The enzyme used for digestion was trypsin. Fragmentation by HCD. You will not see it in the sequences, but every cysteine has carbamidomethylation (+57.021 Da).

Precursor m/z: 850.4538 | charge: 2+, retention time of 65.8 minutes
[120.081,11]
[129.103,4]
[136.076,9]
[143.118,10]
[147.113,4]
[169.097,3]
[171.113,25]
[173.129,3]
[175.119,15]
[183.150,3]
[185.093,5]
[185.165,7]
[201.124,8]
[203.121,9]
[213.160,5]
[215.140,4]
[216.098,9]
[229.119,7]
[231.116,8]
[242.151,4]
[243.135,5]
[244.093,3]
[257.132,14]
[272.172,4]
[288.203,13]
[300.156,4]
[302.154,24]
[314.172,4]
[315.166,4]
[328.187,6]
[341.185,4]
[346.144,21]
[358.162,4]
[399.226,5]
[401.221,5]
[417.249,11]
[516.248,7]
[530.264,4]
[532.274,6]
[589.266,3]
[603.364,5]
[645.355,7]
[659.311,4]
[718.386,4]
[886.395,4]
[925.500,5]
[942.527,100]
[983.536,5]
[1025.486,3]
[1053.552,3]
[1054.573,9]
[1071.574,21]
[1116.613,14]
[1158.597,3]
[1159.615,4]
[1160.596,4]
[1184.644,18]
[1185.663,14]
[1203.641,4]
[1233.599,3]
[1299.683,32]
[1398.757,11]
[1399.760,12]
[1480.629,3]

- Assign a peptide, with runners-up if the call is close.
  AVMVDLEPTVIDEIR - 99%

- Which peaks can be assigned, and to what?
  942.527 y8, 1299.683 y11, 171.113 b2, 302.154 b3, 346.144 internal-MVD, 1071.574 y9, 1184.644 y10, 175.119 y1, 288.203 y2, 1399.760 y12 isotope, 417.249 y3, 1398.757 y12, 143.118 a2, 203.121 internal-VM-CO, 201.124 internal-TV, 231.116 internal-VM, 645.355 y5, 185.165 internal-VI-CO, 229.119 internal-DL, 516.248 b5, 532.274 y4, 328.187 internal-VDL, 925.500 y8-NH3, 243.135 internal-LE, 213.160 internal-VI, 401.221 b4, 215.140 internal-LE-CO, 358.162 internal-DLE, 1053.552 y9-H2O, 173.129 internal-TV-CO

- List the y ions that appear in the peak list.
  y1, y2, y3, y4, y5, y8, y9, y10, y11 and y12.

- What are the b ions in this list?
  b2, b3, b4 and b5.